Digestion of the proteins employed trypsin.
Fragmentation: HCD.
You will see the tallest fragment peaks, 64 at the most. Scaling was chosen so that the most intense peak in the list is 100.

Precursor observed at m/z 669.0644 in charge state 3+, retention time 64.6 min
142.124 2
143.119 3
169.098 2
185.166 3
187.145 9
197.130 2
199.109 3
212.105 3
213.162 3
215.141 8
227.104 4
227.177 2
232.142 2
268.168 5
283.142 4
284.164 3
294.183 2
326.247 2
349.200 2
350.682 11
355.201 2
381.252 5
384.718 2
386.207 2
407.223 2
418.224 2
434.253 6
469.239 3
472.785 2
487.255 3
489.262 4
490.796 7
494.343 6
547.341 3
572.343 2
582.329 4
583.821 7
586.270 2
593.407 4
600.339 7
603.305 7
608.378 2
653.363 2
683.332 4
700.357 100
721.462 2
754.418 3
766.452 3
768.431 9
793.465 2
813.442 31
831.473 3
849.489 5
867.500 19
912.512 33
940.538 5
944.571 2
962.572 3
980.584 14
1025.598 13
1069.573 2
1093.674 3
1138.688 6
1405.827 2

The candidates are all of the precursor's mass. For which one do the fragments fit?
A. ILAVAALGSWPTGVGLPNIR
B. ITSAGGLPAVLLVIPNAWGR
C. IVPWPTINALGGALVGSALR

Option B, ITSAGGLPAVLLVIPNAWGR. Looking at matched b and y ions, we get 1 for A, 18 for B and 1 for C.

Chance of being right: 99%
Fragment annotation: y6 at 700.357, y8 at 912.512, y7 at 813.442, b10 at 867.500, b11 at 980.584, y9 at 1025.598, y6 2+ at 350.682, b9 at 768.431, a2 at 187.145, b2 at 215.141, b7 at 600.339, y5 at 603.305, y10 at 1138.688, internal GLP at 268.168, b10-H2O at 849.489, internal LPAV at 381.252, internal PNA at 283.142, y6-NH3 at 683.332, b7-H2O at 582.329, y4 at 489.262, internal PAVLLV at 593.407, b12 at 1093.674, internal PN at 212.105, b11-H2O at 962.572, internal VL at 213.162, b6 at 487.255, b6-H2O at 469.239, b3-H2O at 284.164, internal VL-CO at 185.166, internal LL at 227.177, y3 at 418.224, y7 2+ at 407.223, internal PA at 169.098, y2 at 232.142, b4-H2O at 355.201, internal VLL at 326.247, b2-H2O at 197.130, a7 at 572.343